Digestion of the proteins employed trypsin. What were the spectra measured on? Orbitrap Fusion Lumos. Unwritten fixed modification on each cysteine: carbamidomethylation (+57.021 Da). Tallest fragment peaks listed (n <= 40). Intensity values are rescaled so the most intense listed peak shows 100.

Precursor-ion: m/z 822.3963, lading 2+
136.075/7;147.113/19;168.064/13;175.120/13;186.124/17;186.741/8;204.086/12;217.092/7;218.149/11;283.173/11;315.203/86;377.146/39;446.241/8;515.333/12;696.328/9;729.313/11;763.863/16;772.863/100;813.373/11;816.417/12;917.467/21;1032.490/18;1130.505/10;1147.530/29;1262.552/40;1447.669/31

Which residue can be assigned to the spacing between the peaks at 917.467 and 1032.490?
Gap of 115.023 observed, consistent with residue mass 115.027 for aspartate (D).

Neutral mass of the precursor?
The calculation (m/z − 1.00728) × 2 returns 1642.778 Da.

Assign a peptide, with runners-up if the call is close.
* VPGKDDDTGEDLVQR (99%)

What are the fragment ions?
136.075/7 ?;147.113/19 ?;168.064/13 ?;175.120/13 y(1);186.124/17 int GK;186.741/8 ?;204.086/12 ?;217.092/7 ?;218.149/11 ?;283.173/11 ?;315.203/86 ?;377.146/39 ?;446.241/8 ?;515.333/12 y(4);696.328/9 ?;729.313/11 ?;763.863/16 y(14)-H2O++;772.863/100 y(14)++;813.373/11 ?;816.417/12 y(7);917.467/21 y(8);1032.490/18 y(9);1130.505/10 y(10)-NH3;1147.530/29 y(10);1262.552/40 y(11);1447.669/31 y(13)

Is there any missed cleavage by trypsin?
1 in total, after K4.

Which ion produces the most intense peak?
The annotation at m/z 772.863 is y(14)++, which stands for the last 14 residues (PGKDDDTGEDLVQR), charge 2+.